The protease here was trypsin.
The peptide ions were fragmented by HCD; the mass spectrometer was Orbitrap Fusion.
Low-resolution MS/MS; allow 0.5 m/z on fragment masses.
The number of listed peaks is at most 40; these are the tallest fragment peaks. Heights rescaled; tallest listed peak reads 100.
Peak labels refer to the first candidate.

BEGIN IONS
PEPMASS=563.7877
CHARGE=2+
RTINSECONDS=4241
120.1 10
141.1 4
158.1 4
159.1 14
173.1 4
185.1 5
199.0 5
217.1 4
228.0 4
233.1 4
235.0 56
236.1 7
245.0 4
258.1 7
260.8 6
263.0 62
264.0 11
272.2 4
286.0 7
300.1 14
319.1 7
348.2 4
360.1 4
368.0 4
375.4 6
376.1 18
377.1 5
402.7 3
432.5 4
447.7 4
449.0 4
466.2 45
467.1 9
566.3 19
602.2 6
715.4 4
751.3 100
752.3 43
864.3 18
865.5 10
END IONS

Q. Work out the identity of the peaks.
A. imm F = 120.1, y1-NH3 = 158.1, imm W = 159.1, a2 = 235.0, b2-H2O = 245.0, b2 = 263.0, y3 = 319.1, a3 = 348.2, b3 = 376.1, b3+i = 377.1, y4 = 466.2, y4+i = 467.1, y6 = 751.3, y6+i = 752.3, y7 = 864.3, y7+i = 865.5

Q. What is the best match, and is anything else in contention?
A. DFIWVFSGR
Est. probability: 0.98